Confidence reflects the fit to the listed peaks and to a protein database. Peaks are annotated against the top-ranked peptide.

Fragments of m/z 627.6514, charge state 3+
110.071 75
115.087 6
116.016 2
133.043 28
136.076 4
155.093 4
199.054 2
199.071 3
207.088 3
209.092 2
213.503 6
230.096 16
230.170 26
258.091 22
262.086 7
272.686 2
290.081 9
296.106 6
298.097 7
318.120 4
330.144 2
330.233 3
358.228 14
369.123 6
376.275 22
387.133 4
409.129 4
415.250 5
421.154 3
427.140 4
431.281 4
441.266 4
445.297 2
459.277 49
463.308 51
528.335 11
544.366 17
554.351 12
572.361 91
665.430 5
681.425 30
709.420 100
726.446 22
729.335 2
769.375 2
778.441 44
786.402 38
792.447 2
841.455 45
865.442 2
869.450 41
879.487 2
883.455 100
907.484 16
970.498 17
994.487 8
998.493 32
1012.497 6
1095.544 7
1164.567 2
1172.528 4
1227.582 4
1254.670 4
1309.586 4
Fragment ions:
y1 376.275
y2 463.308
y4 786.402
y5 883.455
y6 1012.497
y7 1172.528
y8 1309.586
b1 358.228
b2 459.277
b3 572.361
b4 709.420
b5 869.450
b6 998.493
b7 1095.544
y2-H2O 445.297
y4-NH3 769.375
y5-H2O 865.442
y6-H2O 994.487
b2-H2O 441.266
b3-H2O 554.351
a1 330.233
a2 431.281
a3 544.366
a4 681.425
a5 841.455
a6 970.498
int(PC[+57.0215]-CO) 230.096
int(PC[+57.0215]) 258.091
int(C[+57.0215]E-CO) 262.086
int(C[+57.0215]E) 290.081
int(HC[+57.0215]) 298.097
int(C[+57.0215]EP-H2O) 369.123
int(C[+57.0215]EP) 387.133
int(HC[+57.0215]E-H2O) 409.129
int(PC[+57.0215]Y) 421.154
int(HC[+57.0215]E) 427.140
immonium H 110.071
immonium C(cam) 133.043
immonium Y 136.076
tag ion 230.170
Candidates, best first:
1. [+229.1629]-QTIHC[+57.0215]EPC[+57.0215]YSK[+229.1629] (almost certain, 99%)
Mods: a TMT 6/10/11-plex tag on the N-terminus, carbamidomethylation on C5, carbamidomethylation on C8 and a TMT 6/10/11-plex tag on K11
Elemental formula: C75[13C]8H131N19[15N]2O24S2
Monoisotopic mass: 1879.9326 Da
Error: -0.1 ppm
Bonds covered: 9 of 10
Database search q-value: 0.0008
Protein: Sciellin (SCEL, O95171)
Residues: 671-681
Organism: Homo sapiens
Observed mass: 1879.932 Da
Stretches of unproven order: C8-Y9

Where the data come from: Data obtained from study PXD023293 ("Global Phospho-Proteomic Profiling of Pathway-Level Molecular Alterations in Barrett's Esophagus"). Organism of origin: Homo sapiens. Conditions of this sample: material: esophageal biopsy; multiplexed: Barrett's esophagus, paired adjacent normal and non-Barrett's control biopsies. Cleaved with trypsin. Recorded on Q Exactive HF-X. Charge deconvolution was applied to those fragments whose charge was readable.